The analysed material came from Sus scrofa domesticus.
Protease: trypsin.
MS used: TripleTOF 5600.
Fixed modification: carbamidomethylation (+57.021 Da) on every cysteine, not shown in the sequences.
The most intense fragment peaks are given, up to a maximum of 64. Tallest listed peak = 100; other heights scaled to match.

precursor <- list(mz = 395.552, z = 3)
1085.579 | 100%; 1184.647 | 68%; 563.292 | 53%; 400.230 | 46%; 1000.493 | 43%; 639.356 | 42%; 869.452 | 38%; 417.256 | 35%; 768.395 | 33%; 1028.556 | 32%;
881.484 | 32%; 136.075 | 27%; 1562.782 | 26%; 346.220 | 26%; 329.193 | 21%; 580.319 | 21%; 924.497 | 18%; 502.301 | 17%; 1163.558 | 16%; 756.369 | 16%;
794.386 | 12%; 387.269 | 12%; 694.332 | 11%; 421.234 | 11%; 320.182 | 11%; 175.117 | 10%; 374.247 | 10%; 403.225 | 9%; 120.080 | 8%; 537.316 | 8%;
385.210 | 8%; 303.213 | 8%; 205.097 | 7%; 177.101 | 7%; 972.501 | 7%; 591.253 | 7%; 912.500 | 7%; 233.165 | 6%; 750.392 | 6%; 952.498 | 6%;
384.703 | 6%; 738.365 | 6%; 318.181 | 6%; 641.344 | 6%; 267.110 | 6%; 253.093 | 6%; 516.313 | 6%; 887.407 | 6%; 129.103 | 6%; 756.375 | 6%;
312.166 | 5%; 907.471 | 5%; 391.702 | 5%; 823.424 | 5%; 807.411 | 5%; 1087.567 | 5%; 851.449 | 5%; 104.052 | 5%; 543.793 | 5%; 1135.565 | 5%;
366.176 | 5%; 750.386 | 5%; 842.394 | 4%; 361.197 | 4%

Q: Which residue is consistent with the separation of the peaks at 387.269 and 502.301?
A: The peaks are 115.032 apart, matching aspartate (D) with residue mass 115.027.

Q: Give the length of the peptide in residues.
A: 10 residues.

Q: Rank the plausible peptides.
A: VGFLEHDVIR
Probability correct: 99%

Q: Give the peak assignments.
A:
mz,ion
120.080,imm. F
129.103,a_2
175.117,y_1
318.181,int. GFL
320.182,y_5 2+
384.703,y_6 2+
387.269,y_3
417.256,b_4
502.301,y_4
639.356,y_5
750.392,y_6-H2O
768.395,y_6
881.484,y_7
1028.556,y_8
1085.579,y_9
1184.647,prec

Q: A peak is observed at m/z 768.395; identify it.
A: Identity of m/z 768.395: y_6 - the last 6 residues (EHDVIR), charge 1+.

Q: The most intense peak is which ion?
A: The ion y_9 accounts for m/z 1085.579: the last 9 residues (GFLEHDVIR), charge 1+.

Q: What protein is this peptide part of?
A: Radial spoke head 14 homolog (RSPH14, F1RLS7), residues 102 to 111.